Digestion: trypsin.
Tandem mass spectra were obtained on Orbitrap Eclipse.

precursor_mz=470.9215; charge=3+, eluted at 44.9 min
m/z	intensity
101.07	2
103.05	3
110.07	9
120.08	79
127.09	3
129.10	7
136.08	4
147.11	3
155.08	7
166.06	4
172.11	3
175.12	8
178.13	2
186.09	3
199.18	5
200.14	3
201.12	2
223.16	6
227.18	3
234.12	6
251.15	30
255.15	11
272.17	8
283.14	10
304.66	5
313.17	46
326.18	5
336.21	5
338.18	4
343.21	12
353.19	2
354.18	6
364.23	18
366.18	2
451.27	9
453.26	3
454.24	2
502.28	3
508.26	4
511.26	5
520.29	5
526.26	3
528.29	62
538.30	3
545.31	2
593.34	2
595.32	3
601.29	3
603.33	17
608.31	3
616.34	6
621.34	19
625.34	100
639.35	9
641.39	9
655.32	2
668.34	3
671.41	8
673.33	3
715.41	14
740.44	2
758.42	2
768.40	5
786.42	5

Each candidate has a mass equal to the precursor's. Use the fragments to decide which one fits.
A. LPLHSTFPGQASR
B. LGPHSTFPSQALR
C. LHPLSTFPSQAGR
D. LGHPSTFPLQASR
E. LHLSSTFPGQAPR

(E)
How many b and y ions match? 1 for A, 1 for B, 2 for C, 1 for D and 13 for E.

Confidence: confident, 99%
Interpreted peaks: 101.07 [Q immonium], 110.07 [H immonium], 120.08 [F immonium], 127.09 [PG-CO internal], 155.08 [PG internal], 172.11 [y3²⁺], 175.12 [y1], 186.09 [GQ internal], 201.12 [LS internal], 223.16 [a2], 251.15 [b2], 255.15 [y2-NH3], 272.17 [y2], 283.14 [PGQ internal], 304.66 [y6-NH3²⁺], 313.17 [y6²⁺], 326.18 [y3-NH3], 338.18 [HLS internal], 343.21 [y3], 354.18 [PGQA internal], 364.23 [b3], 451.27 [b4], 453.26 [y4-H2O], 454.24 [y4-NH3], 511.26 [y5-NH3], 520.29 [b5-H2O], 526.26 [b10-NH3²⁺], 528.29 [y5], 538.30 [b5], 608.31 [y6-NH3], 621.34 [b6-H2O], 625.34 [y6], 639.35 [b6], 758.42 [a7], 768.40 [b7-H2O], 786.42 [b7]